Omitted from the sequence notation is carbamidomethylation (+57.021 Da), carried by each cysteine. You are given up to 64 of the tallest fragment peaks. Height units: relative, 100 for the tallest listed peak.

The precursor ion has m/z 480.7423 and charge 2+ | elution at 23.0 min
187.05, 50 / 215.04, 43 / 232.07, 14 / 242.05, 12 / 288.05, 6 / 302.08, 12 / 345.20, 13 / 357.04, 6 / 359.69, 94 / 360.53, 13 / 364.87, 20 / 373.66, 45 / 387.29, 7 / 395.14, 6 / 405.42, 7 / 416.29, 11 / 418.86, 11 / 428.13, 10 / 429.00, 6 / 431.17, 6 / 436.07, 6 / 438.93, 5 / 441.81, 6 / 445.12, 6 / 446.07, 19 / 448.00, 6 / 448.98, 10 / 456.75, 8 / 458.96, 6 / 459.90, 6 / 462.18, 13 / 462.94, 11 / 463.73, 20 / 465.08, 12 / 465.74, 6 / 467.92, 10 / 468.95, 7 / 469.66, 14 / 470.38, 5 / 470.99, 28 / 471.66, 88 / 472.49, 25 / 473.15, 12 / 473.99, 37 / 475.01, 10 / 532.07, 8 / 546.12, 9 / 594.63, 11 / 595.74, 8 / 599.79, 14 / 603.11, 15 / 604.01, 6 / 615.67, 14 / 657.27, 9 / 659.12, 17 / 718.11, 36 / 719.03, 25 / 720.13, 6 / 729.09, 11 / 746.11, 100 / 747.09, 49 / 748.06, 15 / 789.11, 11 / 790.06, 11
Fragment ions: 232.07 y2 +GR, 345.20 y3 +L, 473.15 y4 +Q, 373.66 y7^2+ +SGE, 215.04 b2 +DV, 302.08 b3 +S, 187.05 a2, 471.66 parent-H2O^2+
Possible sequences:
#1 DVSGEQLGR 95%
PTMs: none
Molecular formula: C38H65N13O16
Calculated mass: 959.4672 Da
Precursor error: +2.9 ppm
Explained intensity: 24%
Cleavages seen: 5 of 8
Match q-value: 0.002
Precursor neutral mass: 959.470 Da
Order taken from the database: D1-V2, G4-E5, G8-R9

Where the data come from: Proteins were cut into peptides with trypsin. The spectra were recorded with CID fragmentation. Fragment m/z values are accurate only to about 0.5.